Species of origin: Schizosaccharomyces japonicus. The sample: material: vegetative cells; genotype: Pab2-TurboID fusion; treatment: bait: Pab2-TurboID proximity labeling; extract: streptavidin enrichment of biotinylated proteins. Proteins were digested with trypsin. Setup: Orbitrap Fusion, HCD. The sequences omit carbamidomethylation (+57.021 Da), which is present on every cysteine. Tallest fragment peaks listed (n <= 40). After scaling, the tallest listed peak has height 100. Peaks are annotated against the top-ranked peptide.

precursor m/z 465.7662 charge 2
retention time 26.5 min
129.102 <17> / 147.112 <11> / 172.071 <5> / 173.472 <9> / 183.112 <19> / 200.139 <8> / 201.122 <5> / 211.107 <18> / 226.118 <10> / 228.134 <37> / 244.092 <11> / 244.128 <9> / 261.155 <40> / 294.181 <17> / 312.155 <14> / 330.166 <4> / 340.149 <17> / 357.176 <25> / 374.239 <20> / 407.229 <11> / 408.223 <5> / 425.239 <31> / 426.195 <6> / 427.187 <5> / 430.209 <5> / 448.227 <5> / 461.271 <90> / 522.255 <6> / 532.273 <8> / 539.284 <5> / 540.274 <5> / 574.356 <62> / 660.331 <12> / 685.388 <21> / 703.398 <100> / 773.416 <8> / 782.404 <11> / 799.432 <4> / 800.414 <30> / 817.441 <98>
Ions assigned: y(6) = 703.40 | y(7) = 817.44 | y(4) = 461.27 | y(5) = 574.36 | y(2) = 261.16 | b(2) = 228.13 | y(7)-NH3 = 800.41 | b(3) = 357.18 | y(6)-H2O = 685.39 | y(3) = 374.24 | internal LS-H2O = 183.11 | b(2)-NH3 = 211.11 | b(3)-NH3 = 340.15 | y(1)-H2O = 129.10 | internal ELS-H2O = 312.16 | y(1) = 147.11 | internal NE = 244.09 | y(2)-NH3 = 244.13 | a(2) = 200.14 | b(5)-H2O = 539.28 | internal LS = 201.12 | internal ELS = 330.17 | y(7)-H2O = 799.43
Suggested sequence: LNELSLNK 0.99
Mods: none | Formula: C40H71N11O14 | Monoisotopic mass: 929.5182 Da | Error: -0.4 ppm | Cleavages seen: 7 of 7 | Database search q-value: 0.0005 | Source protein: RNA polymerase II degradation factor 1 (def1, B6K1K5) | Protein's organism: Schizosaccharomyces japonicus